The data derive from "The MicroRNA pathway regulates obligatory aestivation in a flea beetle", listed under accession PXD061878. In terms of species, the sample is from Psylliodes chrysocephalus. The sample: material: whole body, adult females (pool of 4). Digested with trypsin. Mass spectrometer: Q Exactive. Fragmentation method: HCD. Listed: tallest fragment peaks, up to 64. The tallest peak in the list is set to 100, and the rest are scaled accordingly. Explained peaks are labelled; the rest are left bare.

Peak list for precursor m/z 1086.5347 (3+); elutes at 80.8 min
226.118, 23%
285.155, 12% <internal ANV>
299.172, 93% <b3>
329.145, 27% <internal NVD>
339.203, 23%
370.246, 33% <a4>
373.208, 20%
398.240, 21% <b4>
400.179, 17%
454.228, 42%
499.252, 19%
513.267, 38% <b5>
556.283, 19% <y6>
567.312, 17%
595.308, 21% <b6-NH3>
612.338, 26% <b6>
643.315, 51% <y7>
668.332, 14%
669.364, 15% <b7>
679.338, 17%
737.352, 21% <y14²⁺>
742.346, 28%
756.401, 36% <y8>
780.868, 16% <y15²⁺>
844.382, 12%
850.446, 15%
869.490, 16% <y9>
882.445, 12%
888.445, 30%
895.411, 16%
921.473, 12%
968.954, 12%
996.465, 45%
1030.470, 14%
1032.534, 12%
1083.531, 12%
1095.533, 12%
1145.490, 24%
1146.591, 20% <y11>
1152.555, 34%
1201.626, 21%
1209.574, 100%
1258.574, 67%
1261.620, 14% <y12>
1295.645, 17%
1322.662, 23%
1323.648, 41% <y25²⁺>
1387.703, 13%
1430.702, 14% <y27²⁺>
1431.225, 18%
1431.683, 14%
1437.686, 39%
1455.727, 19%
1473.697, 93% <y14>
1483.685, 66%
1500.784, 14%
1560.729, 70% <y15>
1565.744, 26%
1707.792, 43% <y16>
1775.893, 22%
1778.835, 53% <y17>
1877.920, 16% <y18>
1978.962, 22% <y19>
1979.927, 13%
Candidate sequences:
* IANVDVGPVDLWTVAFSPDDNYIISGSHAGK (fairly confident, 90%)
Mods: none
Chemical formula: C147H221N37O47
Mass error: -6.7 ppm
Intensity explained: 47%
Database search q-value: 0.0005
From protein: WD repeat-containing protein 61 (PSYICH_LOCUS14868, A0A9P0DDE3)
Position in protein: 120-150
Measured neutral mass: 3256.582 Da
Stretches of unproven order: I1-N3, P8-W12, P18-D19, N21-Y22, G26-K31